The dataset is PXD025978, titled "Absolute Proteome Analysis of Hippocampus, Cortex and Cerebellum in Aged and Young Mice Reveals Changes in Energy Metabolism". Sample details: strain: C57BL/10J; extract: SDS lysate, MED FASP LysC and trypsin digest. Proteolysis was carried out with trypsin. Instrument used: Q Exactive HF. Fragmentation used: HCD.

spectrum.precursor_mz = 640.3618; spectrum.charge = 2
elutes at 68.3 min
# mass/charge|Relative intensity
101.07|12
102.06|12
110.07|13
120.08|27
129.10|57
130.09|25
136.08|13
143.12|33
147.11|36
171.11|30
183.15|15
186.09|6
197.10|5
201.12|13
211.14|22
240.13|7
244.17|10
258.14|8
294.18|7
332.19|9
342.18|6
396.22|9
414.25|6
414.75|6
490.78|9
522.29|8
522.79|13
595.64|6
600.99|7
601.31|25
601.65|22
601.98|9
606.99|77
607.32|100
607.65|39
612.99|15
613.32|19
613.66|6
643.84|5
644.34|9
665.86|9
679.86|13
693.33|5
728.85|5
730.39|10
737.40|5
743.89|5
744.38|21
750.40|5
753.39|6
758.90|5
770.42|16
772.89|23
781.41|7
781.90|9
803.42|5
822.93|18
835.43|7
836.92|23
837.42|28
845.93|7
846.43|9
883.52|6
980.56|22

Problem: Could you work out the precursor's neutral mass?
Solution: It comes to 1278.709 Da, via (m/z − 1.00728) × 2.

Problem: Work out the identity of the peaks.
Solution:
147.11  y1 +K
244.17  y2 +P
770.42  y7
883.52  y8 +L
980.56  y9 +P
490.78  y9++
171.11  b2 +AV
129.10  y1-H2O
130.09  y1-NH3
753.39  y7-NH3
143.12  a2
101.07  imm Q
102.06  imm E

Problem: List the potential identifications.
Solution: AVEPLMPVAQPK [99%]

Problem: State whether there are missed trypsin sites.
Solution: Missed cleavages: none.

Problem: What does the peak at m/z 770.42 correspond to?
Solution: The ion y7 gives the peak at m/z 770.42; it corresponds to the last 7 residues (MPVAQPK), charge 1+.